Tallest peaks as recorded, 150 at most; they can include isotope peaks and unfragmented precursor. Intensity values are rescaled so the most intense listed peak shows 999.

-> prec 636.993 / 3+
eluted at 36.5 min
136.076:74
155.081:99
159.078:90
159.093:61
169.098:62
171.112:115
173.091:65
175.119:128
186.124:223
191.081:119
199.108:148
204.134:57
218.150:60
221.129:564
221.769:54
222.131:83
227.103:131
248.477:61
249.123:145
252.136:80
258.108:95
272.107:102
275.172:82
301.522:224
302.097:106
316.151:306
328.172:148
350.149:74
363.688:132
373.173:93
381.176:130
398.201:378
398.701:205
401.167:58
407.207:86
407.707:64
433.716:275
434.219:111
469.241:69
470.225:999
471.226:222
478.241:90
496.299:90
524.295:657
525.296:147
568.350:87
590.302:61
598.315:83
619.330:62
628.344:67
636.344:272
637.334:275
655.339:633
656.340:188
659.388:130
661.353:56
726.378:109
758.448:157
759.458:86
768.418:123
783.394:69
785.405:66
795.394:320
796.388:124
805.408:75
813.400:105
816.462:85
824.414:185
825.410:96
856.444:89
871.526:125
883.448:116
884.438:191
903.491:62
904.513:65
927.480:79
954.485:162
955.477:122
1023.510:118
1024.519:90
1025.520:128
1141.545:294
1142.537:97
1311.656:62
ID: RAPAGAMASAAADLGKPGPEA
Match confidence: 99%
Share of listed intensity explained: 64%; Bond coverage: 12 of 20; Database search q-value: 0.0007; Precursor neutral mass: 1907.957 Da; Peptide ends: one end was not made by the enzyme; Residues whose order the peaks leave open: R1-A6, L14-G15, P19-A21
Ion assignments: 316.151 y3; 373.173 y4; 470.225 y5; 598.315 y6; 768.418 y8; 883.448 y9; 954.485 y10; 1025.520 y11; 524.295 b6; 655.339 b7; 328.172 b7(2+); 726.378 b8; 363.688 b8(2+); 813.400 b9; 407.207 b9(2+); 884.438 b10; 955.477 b11; 478.241 b11(2+); 1141.545 b13; 1311.656 b15; 795.394 b9-18; 398.201 b9-18(2+); 433.716 b10-18(2+); 469.241 b11-18(2+); 496.299 a6; 785.405 a9; 856.444 a10; 927.480 a11; 155.081 int. PG; 159.078 int. AS; 169.098 int. AP; 171.112 int. LG; 186.124 int. GK; 199.108 int. PE-28; 227.103 int. PE; 252.136 int. PGP; 258.108 int. AAD; 381.176 int. PGPE; 398.701 b9-18(2+) iso1; 407.707 b9(2+) iso1; 434.219 b10-18(2+) iso1; 471.226 y5 iso1; 525.296 b6 iso1; 656.340 b7 iso1

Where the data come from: The material is from Streptomyces peucetius subsp. caesius. Digestion of the proteins employed trypsin. Fragment spectra were generated by HCD and measured on Q Exactive HF.